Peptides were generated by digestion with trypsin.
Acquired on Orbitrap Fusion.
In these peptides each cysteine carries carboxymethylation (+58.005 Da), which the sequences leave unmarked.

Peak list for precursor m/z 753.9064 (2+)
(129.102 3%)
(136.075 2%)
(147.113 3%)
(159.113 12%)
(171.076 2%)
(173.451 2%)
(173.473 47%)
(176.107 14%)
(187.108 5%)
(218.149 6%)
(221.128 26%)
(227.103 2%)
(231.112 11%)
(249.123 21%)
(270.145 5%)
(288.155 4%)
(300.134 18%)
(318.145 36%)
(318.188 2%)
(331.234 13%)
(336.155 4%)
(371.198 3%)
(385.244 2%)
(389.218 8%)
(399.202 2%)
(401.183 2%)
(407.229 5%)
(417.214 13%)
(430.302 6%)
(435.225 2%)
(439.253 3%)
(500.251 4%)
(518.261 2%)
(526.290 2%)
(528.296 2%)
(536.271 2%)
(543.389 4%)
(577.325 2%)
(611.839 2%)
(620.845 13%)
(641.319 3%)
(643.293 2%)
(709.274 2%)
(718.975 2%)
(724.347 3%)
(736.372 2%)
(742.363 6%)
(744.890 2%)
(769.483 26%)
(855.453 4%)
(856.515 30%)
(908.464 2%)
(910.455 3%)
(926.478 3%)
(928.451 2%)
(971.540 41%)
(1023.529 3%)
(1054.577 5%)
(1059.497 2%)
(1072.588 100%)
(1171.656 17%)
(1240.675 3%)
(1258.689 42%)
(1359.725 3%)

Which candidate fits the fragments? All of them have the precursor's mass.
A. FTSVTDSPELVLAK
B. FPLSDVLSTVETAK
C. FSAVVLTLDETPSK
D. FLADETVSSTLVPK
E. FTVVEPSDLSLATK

(A)

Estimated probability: 99%
Marked peaks:
1072.588	y10+
1258.689	y12+
971.540	y9+
318.145	b3-H2O+
856.515	y8+
221.128	a2+
769.483	y7+
249.123	b2+
1171.656	y11+
331.234	y3+
417.214	b4-H2O+
620.845	y12-H2O++
159.113	internal SV-CO
231.112	b2-H2O+
218.149	y2+
430.302	y4+
407.229	a4+
270.145	internal TSV-H2O
1054.577	y10-H2O+
187.108	internal SV
336.155	b3+
288.155	internal TSV
543.389	y5+
147.113	y1+
1359.725	y13+
439.253	internal PELV
129.102	y1-H2O+
1240.675	y12-H2O+
518.261	b5-H2O+
435.225	b4+
385.244	y7++
1059.497	b10-H2O+
577.325	y11-H2O++
536.271	b5+
227.103	internal PE